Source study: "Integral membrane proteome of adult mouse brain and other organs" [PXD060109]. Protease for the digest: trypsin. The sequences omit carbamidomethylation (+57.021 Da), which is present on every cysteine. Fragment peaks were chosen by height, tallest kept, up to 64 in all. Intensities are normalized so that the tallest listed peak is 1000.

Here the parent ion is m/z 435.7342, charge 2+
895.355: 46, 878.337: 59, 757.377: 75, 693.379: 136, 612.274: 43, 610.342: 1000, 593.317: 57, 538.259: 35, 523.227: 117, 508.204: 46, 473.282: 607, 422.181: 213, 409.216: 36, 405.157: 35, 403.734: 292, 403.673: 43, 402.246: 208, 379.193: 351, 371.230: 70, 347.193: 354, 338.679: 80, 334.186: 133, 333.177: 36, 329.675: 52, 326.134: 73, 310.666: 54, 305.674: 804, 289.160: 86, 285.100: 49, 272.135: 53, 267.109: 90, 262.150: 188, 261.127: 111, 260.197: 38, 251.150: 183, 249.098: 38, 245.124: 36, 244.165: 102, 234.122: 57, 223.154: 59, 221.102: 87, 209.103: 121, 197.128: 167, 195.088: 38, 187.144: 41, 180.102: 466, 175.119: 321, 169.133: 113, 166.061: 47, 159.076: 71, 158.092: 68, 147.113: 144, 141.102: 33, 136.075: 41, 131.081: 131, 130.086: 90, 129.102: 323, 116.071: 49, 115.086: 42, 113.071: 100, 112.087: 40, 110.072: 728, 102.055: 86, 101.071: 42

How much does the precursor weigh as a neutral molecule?
Neutral mass: 869.454 Da; formula: (m/z − 1.00728) × 2.

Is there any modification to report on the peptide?
Affirmative: oxidation on M2.

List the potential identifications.
IM(ox)HAINR
Reliability: near certain

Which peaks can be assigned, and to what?
175.119 → y1
289.160 → y2
402.246 → y3
473.282 → y4
610.342 → y5
305.674 → y5(2+)
757.377 → y6
379.193 → y6(2+)
261.127 → b2
158.092 → y1-NH3
272.135 → y2-NH3
593.317 → y5-NH3
693.379 → y6-CH4SO
347.193 → y6-CH4SO(2+)
197.128 → b2-CH4SO
334.186 → b3-CH4SO
403.734 → parent-CH4SO(2+)
209.103 → HA internal
285.100 → M(ox)H internal
110.072 → immonium H
112.087 → immonium R-NH3
Another precursor seems to contribute: GTLHEENTCSR, charge 3, m/z 435.19; its peaks: b2 159.076, y2 262.150, b4 409.216, y3 422.181, y4 523.227, b5 538.259, y7 895.355